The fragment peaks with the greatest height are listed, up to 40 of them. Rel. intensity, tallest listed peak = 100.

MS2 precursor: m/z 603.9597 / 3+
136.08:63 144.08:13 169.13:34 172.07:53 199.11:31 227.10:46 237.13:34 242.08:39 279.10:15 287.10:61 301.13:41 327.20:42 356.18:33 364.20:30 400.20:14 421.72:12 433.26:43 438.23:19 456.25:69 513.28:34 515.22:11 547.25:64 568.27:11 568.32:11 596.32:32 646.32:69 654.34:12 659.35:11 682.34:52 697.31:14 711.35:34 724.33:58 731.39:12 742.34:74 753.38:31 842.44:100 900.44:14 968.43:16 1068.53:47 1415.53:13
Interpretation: [Carbamidomethyl]-GGDPTKEPEPVVHYDI, probability 0.35; else none of these, probability 0.65
Peak identities: {"y4": 547.25, "y5": 646.32, "y7": 842.44, "y7^2": 421.72, "y9": 1068.53, "b2": 172.07, "b3": 287.10, "b7": 742.34, "b9": 968.43, "y13-H2O^2": 753.38, "b7-H2O": 724.33, "a2": 144.08, "int. PT": 199.11, "int. EP": 227.10, "int. VH": 237.13, "int. YD": 279.10, "int. HY": 301.13, "int. PTK": 327.20, "int. VHY": 400.20, "int. PVVH": 433.26, "int. PTKE": 456.25, "int. VHYD": 515.22, "int. PVVHY": 596.32, "int. PEPVVH": 659.35, "int. PTKEPE": 682.34, "int. PVVHYD": 711.35, "Imm-Y": 136.08}

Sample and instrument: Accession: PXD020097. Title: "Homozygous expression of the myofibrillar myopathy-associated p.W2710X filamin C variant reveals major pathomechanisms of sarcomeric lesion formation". The sample derives from Mus musculus. Sample details: material: soleus muscle fiber sarcoplasm, laser-microdissected; extract: tryptic digest. Proteins were proteolysed with trypsin. Note that the instrument was Q Exactive.